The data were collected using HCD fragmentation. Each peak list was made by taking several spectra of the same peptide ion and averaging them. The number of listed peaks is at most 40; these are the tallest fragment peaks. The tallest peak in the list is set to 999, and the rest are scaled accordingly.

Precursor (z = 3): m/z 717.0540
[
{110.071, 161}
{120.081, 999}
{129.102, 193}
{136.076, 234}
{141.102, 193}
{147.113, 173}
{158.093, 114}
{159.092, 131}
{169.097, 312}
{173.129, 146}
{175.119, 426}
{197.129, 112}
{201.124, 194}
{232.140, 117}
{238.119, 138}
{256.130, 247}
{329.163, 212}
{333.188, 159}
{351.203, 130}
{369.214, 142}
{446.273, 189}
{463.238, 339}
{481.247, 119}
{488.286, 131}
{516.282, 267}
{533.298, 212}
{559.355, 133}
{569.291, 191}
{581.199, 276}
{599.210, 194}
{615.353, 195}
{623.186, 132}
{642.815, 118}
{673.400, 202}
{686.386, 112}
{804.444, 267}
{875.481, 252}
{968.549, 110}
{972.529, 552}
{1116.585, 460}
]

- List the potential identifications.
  {"PASLFVASFIGSPAMNLLTGR": "near certain, 99%"}

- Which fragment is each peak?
  120.08,imm F
141.10,a2
158.09,y1-NH3
169.10,b2
173.13,internal SL-CO
175.12,y1
201.12,internal SL
232.14,y2
238.12,b3-H2O
256.13,b3
333.19,y3
351.20,b4-H2O
369.21,b4
446.27,y4
488.29,a5
516.28,b5
559.36,y5
615.35,b6
673.40,y6
686.39,b7
804.44,y7
875.48,y8
972.53,y9
1116.59,y11